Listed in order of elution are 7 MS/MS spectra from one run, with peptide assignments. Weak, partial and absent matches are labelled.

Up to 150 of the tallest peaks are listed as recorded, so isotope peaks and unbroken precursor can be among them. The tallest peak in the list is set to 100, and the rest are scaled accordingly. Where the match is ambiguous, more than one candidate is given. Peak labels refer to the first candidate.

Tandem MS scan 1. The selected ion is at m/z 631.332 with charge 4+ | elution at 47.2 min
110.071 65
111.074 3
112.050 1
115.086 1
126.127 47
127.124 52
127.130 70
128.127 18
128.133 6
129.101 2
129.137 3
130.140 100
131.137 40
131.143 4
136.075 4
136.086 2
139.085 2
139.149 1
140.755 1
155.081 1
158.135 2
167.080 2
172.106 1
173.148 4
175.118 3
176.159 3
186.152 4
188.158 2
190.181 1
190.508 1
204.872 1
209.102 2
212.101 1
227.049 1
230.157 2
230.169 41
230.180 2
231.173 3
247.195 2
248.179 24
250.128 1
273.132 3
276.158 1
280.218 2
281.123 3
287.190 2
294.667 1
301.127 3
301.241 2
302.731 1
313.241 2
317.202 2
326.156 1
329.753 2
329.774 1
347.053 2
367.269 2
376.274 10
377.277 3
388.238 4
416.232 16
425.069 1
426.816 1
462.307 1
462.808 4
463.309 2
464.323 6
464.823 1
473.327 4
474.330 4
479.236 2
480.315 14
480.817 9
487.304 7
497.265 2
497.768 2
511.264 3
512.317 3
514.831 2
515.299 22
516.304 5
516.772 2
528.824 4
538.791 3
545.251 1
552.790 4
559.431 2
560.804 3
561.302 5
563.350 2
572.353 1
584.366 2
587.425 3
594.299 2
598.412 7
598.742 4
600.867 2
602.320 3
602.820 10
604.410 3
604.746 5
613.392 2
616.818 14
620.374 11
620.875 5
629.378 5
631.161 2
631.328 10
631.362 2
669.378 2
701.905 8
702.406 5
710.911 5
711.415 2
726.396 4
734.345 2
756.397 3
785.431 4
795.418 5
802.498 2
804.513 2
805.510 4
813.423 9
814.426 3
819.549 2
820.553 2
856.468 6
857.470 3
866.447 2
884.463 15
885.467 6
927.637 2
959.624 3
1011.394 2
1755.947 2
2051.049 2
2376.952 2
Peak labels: y1 +K(tmt) (376.274), y2++ +K(tmt) (367.269), y4 +PE (959.624), y4++ (480.315), b1 +(tmt)-G (287.190), b2 +E (416.232), b3 +V (515.299), b5 +PG (669.378), b6 +G (726.396), b7 +S (813.423), b8 +A (884.463), b9++ +H (511.264), y5-H3PO4++ (514.831), y6-H3PO4++ (563.350), y8-H3PO4++ (620.374), y9-H3PO4++ (701.905), b7-H2O (795.418), b8-H2O (866.447), a2 (388.238), a3 (487.304), a7 (785.431), a8 (856.468), internal-PG (155.081), internal-AH (209.102), internal-PGG (212.101), internal-HY-CO (273.132), internal-HY (301.127), imm H (110.071), imm Y (136.075), tag ion (230.169), reporter (126.127), reporter (127.124), reporter (127.130), reporter (128.127), reporter (128.133), reporter (129.137), reporter (130.140), reporter (131.137), reporter (131.143), imm H iso1 (111.074), tag ion iso1 (231.173), y1 iso1 (377.277), y4++ iso1 (480.817), b3 iso1 (516.304), y8-H3PO4++ iso1 (620.875), y9-H3PO4++ iso1 (702.406), b7 iso1 (814.426), a8 iso1 (857.470), b8 iso1 (885.467)
Interpretation: (tmt)-GEVPGGSAHYGGPS(ph)PEK(tmt)K(tmt) at M+1
Assignment confidence: 90%
Other candidates: (tmt)-GEVPGGSAHY(ph)GGPSPEK(tmt)K(tmt) at M+1 (confidence 5%)
The doubt is over which residue is modified.
Source protein: ATP-dependent DNA helicase Q5 (RECQL5, O94762)

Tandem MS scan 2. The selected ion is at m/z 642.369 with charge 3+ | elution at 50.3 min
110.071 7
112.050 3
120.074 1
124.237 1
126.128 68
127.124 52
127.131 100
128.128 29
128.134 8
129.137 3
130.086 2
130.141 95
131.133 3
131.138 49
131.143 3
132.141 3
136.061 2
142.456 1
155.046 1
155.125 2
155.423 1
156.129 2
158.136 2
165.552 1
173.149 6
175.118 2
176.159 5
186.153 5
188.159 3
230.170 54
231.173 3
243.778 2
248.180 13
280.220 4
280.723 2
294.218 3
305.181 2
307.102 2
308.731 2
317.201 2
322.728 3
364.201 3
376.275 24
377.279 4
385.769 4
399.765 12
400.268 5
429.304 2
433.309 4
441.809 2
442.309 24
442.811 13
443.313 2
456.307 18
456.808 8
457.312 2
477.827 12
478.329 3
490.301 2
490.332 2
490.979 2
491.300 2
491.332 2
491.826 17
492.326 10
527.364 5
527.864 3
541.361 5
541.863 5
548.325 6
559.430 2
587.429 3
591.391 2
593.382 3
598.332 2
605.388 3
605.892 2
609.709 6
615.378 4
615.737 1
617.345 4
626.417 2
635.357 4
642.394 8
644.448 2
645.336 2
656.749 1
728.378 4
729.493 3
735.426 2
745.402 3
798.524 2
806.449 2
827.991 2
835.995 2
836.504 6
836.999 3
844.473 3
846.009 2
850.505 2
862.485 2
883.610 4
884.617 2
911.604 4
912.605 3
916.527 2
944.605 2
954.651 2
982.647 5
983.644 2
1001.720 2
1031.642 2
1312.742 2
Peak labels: y1 +K(tmt) (376.275), y2 +D (491.300), y3 +G (548.325), b1 +(tmt)-K(tmt) (587.429), b1++ (294.218), b2 +G (644.448), b2++ (322.728), b4 +PG (798.524), b4++ (399.765), b5 +L (911.604), b5++ (456.307), b6 +A (982.647), b6++ (491.826), b7++ +V (541.361), b8++ +Q (605.388), y4-H3PO4 (617.345), y5-H3PO4 (745.402), y6-H3PO4 (844.473), a1 (559.430), a5 (883.610), a6 (954.651), tag ion (230.170), reporter (126.128), reporter (127.124), reporter (127.131), reporter (128.128), reporter (128.134), reporter (129.137), reporter (130.141), reporter (131.133), reporter (131.138), reporter (131.143), reporter iso1 (132.141), tag ion iso1 (231.173), y1 iso1 (377.279), b4++ iso1 (400.268), b5++ iso1 (456.808), b5++ iso2 (457.312), b6++ iso1 (492.326), b7++ iso1 (541.863), b8++ iso1 (605.892), a5 iso1 (884.617), b5 iso1 (912.605), b6 iso1 (983.644)
Interpretation: (tmt)-K(tmt)GPGLAVQS(ph)GDK(tmt) at M+1
Assignment confidence: 99%
Source protein: RNA-binding protein 14 (RBM14, Q96PK6)

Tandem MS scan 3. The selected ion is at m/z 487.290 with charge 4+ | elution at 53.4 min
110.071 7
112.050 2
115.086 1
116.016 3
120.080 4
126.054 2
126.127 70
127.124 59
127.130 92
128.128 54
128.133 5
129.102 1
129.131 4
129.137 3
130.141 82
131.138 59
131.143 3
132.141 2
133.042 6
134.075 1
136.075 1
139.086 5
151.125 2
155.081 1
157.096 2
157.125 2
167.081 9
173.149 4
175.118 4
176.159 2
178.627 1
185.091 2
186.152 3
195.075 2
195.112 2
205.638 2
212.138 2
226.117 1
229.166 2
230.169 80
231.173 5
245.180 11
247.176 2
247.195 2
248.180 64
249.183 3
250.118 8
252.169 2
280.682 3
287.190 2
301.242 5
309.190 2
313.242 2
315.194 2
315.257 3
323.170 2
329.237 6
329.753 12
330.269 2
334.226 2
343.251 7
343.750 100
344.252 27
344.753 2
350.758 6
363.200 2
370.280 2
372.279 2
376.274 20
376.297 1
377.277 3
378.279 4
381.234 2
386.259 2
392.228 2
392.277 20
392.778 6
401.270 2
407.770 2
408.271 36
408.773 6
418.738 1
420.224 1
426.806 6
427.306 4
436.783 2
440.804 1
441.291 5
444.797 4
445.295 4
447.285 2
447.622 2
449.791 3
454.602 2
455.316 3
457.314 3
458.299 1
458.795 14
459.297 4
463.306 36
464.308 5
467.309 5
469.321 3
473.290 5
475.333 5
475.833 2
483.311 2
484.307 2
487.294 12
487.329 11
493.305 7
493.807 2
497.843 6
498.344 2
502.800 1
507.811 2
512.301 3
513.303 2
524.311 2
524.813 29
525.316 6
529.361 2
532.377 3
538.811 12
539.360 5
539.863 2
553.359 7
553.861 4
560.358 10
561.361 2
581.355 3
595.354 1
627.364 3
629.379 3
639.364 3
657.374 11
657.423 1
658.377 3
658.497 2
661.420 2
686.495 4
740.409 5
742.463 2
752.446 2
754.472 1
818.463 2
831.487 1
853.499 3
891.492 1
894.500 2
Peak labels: y1 +K(tmt) (376.274), y2 +S (463.306), y3 +P (560.358), y3++ (280.682), b1 +(tmt)-V (329.237), b2 +K(tmt) (686.495), b2++ (343.750), b3++ +P (392.277), b4++ +P (440.804), b6++ +PQ (553.359), y2-H2O (445.295), y4-H3PO4 (629.379), y4-H3PO4++ (315.194), y5-H3PO4 (742.463), a1 (301.242), a2 (658.497), internal-PPQ (323.170), internal-PPPQ (420.224), tag ion (230.169), reporter (126.127), reporter (127.124), reporter (127.130), reporter (128.128), reporter (128.133), reporter (129.131), reporter (129.137), reporter (130.141), reporter (131.138), reporter (131.143), reporter iso1 (132.141), tag ion iso1 (231.173), b2++ iso1 (344.252), b2++ iso2 (344.753), y1 iso1 (377.277), b3++ iso1 (392.778), y2 iso1 (464.308), b6++ iso1 (553.861), y3 iso1 (561.361)
Interpretation: (tmt)-VK(tmt)PPPQIS(ph)PSK(tmt) at M+1
Assignment confidence: 95%
Source protein: BCAS3 microtubule associated cell migration factor (BCAS3, Q9H6U6)

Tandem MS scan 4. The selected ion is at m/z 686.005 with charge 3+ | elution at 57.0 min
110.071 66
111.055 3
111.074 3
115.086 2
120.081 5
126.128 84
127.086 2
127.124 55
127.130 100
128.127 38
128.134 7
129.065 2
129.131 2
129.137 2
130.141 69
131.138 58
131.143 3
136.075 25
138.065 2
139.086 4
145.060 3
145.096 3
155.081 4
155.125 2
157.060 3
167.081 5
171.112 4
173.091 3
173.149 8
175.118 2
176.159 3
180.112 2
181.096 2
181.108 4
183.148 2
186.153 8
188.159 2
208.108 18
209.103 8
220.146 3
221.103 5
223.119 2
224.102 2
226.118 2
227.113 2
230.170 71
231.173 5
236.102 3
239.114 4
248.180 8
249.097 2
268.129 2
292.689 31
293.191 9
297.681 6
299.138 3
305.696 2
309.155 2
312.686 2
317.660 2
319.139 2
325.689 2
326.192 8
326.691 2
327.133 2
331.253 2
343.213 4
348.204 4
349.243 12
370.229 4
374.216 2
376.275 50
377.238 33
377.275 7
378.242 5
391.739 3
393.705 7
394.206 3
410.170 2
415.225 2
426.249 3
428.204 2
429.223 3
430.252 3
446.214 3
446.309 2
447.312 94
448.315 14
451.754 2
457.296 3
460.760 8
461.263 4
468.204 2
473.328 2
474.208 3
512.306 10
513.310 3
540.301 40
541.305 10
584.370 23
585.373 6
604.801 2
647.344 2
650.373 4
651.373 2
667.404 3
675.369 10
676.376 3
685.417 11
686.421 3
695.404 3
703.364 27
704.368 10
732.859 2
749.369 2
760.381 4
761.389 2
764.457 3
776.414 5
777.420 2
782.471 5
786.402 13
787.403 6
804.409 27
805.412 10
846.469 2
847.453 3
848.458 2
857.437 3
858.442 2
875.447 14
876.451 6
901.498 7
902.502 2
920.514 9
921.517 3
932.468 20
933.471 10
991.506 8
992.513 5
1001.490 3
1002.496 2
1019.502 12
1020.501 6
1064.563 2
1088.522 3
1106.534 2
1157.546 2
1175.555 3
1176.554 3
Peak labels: y1 +K(tmt) (376.275), y2 +A (447.312), y3 +H (584.370), y3++ (292.689), y4++ +T (343.213), y5 +P (782.471), y5++ (391.739), b1 +(tmt)-F (377.238), b2 +Y (540.301), b3 +Y (703.364), b4 +T (804.409), b5 +A (875.447), b6 +G (932.468), b7 +S (1019.502), b8 +S (1106.534), y4-H2O (667.404), y5-H2O (764.457), y6-H3PO4++ (426.249), b4-H2O (786.402), b5-H2O (857.437), b7-H2O (1001.490), b8-H2O (1088.522), b9-H3PO4 (1175.555), a1 (349.243), a2 (512.306), a3 (675.369), a4 (776.414), a5 (847.453), a7 (991.506), internal-AG (129.065), internal-GS (145.060), internal-TA-CO (145.096), internal-TA-H2O (155.081), internal-TA (173.091), internal-HA-CO (181.108), internal-HA (209.103), internal-TH-H2O (221.103), internal-TH (239.114), internal-YY-CO (299.138), internal-YY (327.133), imm H (110.071), imm F (120.081), imm Y (136.075), tag ion (230.170), reporter (126.128), reporter (127.124), reporter (127.130), reporter (128.127), reporter (128.134), reporter (129.131), reporter (129.137), reporter (130.141), reporter (131.138), reporter (131.143), imm H iso1 (111.074), tag ion iso1 (231.173), y3++ iso1 (293.191), y1 iso1 (377.275), b1 iso1 (378.242), y2 iso1 (448.315), a2 iso1 (513.310), b2 iso1 (541.305), y3 iso1 (585.373), a3 iso1 (676.376), b3 iso1 (704.368), a4 iso1 (777.420), b4-H2O iso1 (787.403), b4 iso1 (805.412), a5 iso1 (848.458), b5-H2O iso1 (858.442), b5 iso1 (876.451), b6 iso1 (933.471), a7 iso1 (992.513), b7-H2O iso1 (1002.496), b7 iso1 (1020.501), b9-H3PO4 iso1 (1176.554)
Interpretation: (tmt)-FYYTAGSSS(ph)PTHAK(tmt) at M+1
Assignment confidence: 95%
Source protein: Claudin-11 (CLDN11, O75508)

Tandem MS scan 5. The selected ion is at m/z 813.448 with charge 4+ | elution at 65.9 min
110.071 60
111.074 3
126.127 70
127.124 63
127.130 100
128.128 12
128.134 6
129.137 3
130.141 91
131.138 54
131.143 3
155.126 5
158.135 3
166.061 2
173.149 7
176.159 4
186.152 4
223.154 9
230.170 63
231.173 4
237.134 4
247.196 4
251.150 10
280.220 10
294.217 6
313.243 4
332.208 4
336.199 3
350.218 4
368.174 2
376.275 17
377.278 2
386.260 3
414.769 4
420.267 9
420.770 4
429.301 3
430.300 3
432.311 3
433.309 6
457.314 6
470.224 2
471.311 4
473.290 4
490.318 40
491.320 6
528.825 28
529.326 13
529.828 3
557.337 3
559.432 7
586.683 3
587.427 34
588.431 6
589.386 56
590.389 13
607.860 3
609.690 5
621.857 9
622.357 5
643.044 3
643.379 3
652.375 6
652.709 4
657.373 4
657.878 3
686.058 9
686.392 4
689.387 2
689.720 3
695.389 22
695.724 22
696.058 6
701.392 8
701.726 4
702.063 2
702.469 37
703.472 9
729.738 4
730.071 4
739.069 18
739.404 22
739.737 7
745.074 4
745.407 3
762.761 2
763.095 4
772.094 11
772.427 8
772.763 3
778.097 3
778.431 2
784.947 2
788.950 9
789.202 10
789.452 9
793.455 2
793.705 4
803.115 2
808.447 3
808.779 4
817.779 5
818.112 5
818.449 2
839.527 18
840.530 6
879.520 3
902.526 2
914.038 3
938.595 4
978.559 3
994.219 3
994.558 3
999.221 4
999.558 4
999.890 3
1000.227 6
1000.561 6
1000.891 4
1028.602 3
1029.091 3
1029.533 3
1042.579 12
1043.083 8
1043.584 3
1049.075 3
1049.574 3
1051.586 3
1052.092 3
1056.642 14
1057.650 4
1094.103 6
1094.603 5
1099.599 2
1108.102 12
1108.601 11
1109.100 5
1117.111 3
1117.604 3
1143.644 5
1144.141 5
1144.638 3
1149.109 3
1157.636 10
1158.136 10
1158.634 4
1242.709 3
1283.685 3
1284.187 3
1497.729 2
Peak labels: y1 +K(tmt) (376.275), y2 +N (490.318), y3 +V (589.386), y4 +L (702.469), y5 +H (839.527), y5++ (420.267), y6 +V (938.595), b1 +(tmt)-K(tmt) (587.427), b1++ (294.217), b3++ +PS (386.260), b4++ +G (414.769), b5++ +L (471.311), b6 +N(deam) (1056.642), b6++ (528.825), b7++ +G (557.337), b8 +E (1242.709), b8++ (621.857), b9++ +A (657.373), y2-NH3 (473.290), y15-H3PO4++ (1049.075), y20-H3PO4++ (1283.685), b12-H3PO4++ (914.038), b14-H3PO4++ (1042.579), b15-H3PO4++ (1108.102), b16-H3PO4++ (1157.636), a1 (559.432), prec-H3PO4++++ (788.950), internal-HL-CO (223.154), internal-VH (237.134), internal-HL (251.150), internal-VHL (350.218), internal-MVH (368.174), internal-PSGLN(deam) (470.224), imm H (110.071), tag ion (230.170), reporter (126.127), reporter (127.124), reporter (127.130), reporter (128.128), reporter (128.134), reporter (129.137), reporter (130.141), reporter (131.138), reporter (131.143), imm H iso1 (111.074), tag ion iso1 (231.173), y1 iso1 (377.278), y5++ iso1 (420.770), y2 iso1 (491.320), b6++ iso1 (529.326), b6++ iso2 (529.828), b1 iso1 (588.431), y3 iso1 (590.389), b8++ iso1 (622.357), b9++ iso1 (657.878), y4 iso1 (703.472), prec-H3PO4++++ iso1 (789.202), prec-H3PO4++++ iso2 (789.452), y5 iso1 (840.530), b14-H3PO4++ iso1 (1043.083), b14-H3PO4++ iso2 (1043.584), y15-H3PO4++ iso1 (1049.574), b6 iso1 (1057.650), b15-H3PO4++ iso1 (1108.601), b15-H3PO4++ iso2 (1109.100), b16-H3PO4++ iso1 (1158.136), b16-H3PO4++ iso2 (1158.634), y20-H3PO4++ iso1 (1284.187)
Interpretation: (tmt)-K(tmt)PSGLN(deam)GEAS(ph)K(tmt)SQEMVHLVNK(tmt)
Assignment confidence: 90%
Source protein: CD44 antigen (CD44, P16070)

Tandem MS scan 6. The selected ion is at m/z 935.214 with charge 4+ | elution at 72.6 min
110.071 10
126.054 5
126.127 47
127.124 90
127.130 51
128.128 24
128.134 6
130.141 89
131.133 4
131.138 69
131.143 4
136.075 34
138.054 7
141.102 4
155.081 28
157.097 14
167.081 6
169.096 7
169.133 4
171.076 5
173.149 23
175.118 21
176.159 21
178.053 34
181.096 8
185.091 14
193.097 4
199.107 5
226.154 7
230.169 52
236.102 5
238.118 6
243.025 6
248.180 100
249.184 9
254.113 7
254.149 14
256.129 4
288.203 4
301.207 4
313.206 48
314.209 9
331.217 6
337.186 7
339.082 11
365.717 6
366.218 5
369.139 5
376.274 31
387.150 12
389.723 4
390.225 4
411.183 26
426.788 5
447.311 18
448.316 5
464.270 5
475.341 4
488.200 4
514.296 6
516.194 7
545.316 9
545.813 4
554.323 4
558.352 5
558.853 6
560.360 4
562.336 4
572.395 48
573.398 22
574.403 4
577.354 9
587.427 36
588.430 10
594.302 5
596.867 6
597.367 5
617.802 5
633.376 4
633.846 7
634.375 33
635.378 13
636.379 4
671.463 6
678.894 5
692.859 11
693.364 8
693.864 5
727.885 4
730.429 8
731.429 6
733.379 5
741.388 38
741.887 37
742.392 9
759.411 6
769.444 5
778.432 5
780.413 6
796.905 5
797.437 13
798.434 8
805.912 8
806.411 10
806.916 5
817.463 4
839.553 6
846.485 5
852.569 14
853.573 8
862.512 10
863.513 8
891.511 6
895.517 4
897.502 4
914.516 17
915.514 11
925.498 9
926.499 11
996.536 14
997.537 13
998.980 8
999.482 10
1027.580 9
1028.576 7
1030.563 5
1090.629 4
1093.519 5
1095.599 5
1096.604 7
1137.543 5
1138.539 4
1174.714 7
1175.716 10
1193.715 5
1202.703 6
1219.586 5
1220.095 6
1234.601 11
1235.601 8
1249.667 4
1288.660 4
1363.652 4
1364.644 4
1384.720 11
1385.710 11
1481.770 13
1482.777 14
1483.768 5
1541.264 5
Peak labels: y1 +K(tmt) (376.274), y2 +A (447.311), y3 +D (562.336), y4 +A (633.376), y5 +P (730.429), y5++ (365.717), y6 +S (817.463), y7 +P (914.516), y11++ (633.846), b1 +(tmt)-A (301.207), b2 +Y (464.270), b3 +L (577.354), b4 +G (634.375), b5 +Y (797.437), b6 +Q (925.498), b7 +A (996.536), b8 +V (1095.599), y3-NH3 (545.316), y11-NH3 (1249.667), a5 (769.444), a6 (897.502), imm Y (136.075), tag ion (230.169), reporter (126.127), reporter (127.124), reporter (127.130), reporter (128.128), reporter (128.134), reporter (130.141), reporter (131.133), reporter (131.138), reporter (131.143), y5++ iso1 (366.218), y2 iso1 (448.316), b4 iso1 (635.378), b4 iso2 (636.379), y5 iso1 (731.429), b5 iso1 (798.434), y7 iso1 (915.514), b6 iso1 (926.499), b7 iso1 (997.537), b8 iso1 (1096.604)
Interpretation: (tmt)-AYLGYQAVPSGSSGSLSTSSSSS(ph)PPGTPSPADAK(tmt) at M+1
Assignment confidence: 20%
Other candidates: (tmt)-AYLGYQAVPS(ph)GSSGSLSTSSSSSPPGTPSPADAK(tmt) at M+1 (confidence 10%); (tmt)-AYLGYQAVPSGS(ph)SGSLSTSSSSSPPGTPSPADAK(tmt) at M+1 (confidence 5%); (tmt)-AYLGYQAVPSGSSGS(ph)LSTSSSSSPPGTPSPADAK(tmt) at M+1 (confidence 5%); anything else (confidence 60%)
The doubt is over which residue is modified.

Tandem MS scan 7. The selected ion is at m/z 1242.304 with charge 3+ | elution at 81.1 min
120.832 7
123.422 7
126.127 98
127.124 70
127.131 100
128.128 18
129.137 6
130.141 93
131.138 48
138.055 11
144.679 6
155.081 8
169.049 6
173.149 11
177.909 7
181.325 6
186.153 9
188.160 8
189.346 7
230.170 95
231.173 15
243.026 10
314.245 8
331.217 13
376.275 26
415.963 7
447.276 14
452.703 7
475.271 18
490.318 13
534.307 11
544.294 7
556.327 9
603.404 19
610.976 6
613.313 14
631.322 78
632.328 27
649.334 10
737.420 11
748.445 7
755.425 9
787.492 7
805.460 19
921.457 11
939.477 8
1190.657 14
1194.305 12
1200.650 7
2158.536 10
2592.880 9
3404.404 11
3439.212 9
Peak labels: y1 +K(tmt) (376.275), y2 +N (490.318), y3 +L (603.404), y5 +SD (805.460), y9 (1190.657), b1 +(tmt)-T (331.217), b3 +GS (475.271), b4-H2O (544.294), b5-H3PO4 (631.322), b9-H3PO4 (939.477), a3 (447.276), tag ion (230.170), reporter (126.127), reporter (127.124), reporter (127.131), reporter (128.128), reporter (129.137), reporter (130.141), reporter (131.138), tag ion iso1 (231.173), b5-H3PO4 iso1 (632.328)
Interpretation: (tmt)-TGSSS(ph)PPGGPPK(tmt)PGSQLDSM(ox)LGSLQSDLNK(tmt) at M+2
Assignment confidence: 30%
Other candidates: (tmt)-TGSSSPPGGPPK(tmt)PGSQLDS(ph)M(ox)LGSLQSDLNK(tmt) at M+2 (confidence 30%); (tmt)-TGSSSPPGGPPK(tmt)PGS(ph)QLDSM(ox)LGSLQSDLNK(tmt) at M+2 (confidence 20%); (tmt)-TGSS(ph)SPPGGPPK(tmt)PGSQLDSM(ox)LGSLQSDLNK(tmt) at M+2 (confidence 10%)
The doubt is over which residue is modified.
Source protein: Paxillin (PXN, P49023)

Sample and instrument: Sample organism: Homo sapiens. The digest was prepared with trypsin. Analysis was carried out on Q Exactive.